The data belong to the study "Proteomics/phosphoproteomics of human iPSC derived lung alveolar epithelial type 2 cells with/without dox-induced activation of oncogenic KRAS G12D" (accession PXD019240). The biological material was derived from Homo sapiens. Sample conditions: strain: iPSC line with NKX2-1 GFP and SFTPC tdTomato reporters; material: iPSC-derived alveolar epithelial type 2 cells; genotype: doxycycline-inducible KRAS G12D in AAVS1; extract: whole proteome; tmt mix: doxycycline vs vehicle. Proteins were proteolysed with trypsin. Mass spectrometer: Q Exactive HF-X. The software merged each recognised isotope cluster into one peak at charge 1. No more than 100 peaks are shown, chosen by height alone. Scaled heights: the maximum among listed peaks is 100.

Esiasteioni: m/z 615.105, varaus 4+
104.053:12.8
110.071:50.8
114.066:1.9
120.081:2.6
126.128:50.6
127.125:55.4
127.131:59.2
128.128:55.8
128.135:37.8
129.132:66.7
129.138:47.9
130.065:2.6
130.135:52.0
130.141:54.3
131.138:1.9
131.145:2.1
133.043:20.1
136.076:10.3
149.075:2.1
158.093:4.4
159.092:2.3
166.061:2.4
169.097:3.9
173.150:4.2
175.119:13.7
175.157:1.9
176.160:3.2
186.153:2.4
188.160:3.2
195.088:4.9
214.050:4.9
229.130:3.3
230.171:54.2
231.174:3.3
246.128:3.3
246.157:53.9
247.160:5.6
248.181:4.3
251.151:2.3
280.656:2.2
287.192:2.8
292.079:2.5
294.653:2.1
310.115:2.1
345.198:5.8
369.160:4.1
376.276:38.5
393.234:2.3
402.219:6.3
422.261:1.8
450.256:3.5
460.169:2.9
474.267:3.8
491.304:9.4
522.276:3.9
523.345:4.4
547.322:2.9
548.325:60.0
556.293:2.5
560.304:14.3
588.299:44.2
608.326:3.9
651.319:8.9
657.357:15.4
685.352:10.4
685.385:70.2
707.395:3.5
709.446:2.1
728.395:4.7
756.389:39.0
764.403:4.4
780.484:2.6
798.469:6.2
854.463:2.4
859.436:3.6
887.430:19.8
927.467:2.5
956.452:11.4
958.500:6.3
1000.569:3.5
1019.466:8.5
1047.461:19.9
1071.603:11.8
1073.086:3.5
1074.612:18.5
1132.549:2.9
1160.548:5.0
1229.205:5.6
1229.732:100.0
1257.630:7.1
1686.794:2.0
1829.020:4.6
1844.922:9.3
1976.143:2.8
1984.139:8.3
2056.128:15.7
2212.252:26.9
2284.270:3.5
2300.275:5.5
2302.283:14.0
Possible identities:
1. [TMT6plex]-YEEIYLK[TMT6plex]NK[TMT6plex]DLDAR: 0.90
Theoretical neutral mass: 2456.3884 Da
Matched intensity: 47%
Cleavages seen: 8 of 13
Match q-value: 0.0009
Protein's organism: Homo sapiens
Order not fixed by the main ion series: L6-D10, L11-D12
Assignments: 126.128 (reporter ion), 127.125 (reporter ion), 127.131 (reporter ion), 128.128 (reporter ion), 128.135 (reporter ion), 129.132 (reporter ion), 129.138 (reporter ion), 130.135 (reporter ion), 130.141 (reporter ion), 131.138 (reporter ion), 131.145 (reporter ion), 136.076 (immonium Y), 158.093 (y1-NH3), 175.119 (y1), 229.130 (y2-NH3), 230.171 (intact tag), 231.174 (intact tag isotope), 246.157 (y2), 247.160 (y2 isotope), 393.234 (b1), 474.267 (y4), 522.276 (b2), 651.319 (b3), 764.403 (b4), 927.467 (b5), 1229.205 (p++), 1984.139 (b10), 2212.252 (b12)